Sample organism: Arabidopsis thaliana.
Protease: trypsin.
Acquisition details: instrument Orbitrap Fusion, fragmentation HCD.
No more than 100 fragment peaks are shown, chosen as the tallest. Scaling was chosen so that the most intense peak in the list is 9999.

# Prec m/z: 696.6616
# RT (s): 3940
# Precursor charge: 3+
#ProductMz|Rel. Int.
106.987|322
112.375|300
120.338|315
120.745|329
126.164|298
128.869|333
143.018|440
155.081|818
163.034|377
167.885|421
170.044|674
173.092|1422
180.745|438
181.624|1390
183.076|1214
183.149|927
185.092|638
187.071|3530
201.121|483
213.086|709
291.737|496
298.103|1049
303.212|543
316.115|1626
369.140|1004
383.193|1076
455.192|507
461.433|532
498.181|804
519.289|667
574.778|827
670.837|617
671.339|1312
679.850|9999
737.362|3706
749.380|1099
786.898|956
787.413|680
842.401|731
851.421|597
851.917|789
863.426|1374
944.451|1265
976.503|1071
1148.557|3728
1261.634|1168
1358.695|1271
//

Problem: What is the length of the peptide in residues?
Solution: A total of 19 residues.

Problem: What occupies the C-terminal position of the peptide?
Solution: That is lysine (K).

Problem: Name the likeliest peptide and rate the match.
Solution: EAGEEVDPLGDLNTESERK (99%)

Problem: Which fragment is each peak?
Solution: y2 +RK 303.212, y4 +SE 519.289, y6 +TE 749.380, y7 +N 863.426, y8 +L 976.503, y10 +GD 1148.557, y10^2+ 574.778, y11 +L 1261.634, y12 +P 1358.695, y12^2+ 679.850, y13^2+ +D 737.362, y14^2+ +V 786.898, y15^2+ +E 851.421, y17^2+ +GE 944.451, y12-H2O^2+ 670.837, y12-NH3^2+ 671.339, b2-H2O 183.076, b4-H2O 369.140, b5-H2O 498.181, a2 173.092, internal DP-CO 185.092, internal GE 187.071, internal DP 213.086, internal GEE-H2O 298.103, internal GEE 316.115, internal DPLG 383.193, y15^2+ iso1 851.917

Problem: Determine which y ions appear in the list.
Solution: y2, y4, y6, y7, y8, y10, y11, y12, y13, y14, y15 and y17.

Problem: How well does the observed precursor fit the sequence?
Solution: The theoretical value, m/z 696.6624, yields a relative error of -1.2 ppm.

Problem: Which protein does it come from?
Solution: Aspartate--tRNA ligase 1, cytoplasmic (At4g26870, Q8H104), residues 388 to 406; the same sequence is also encoded elsewhere (other genes: 3).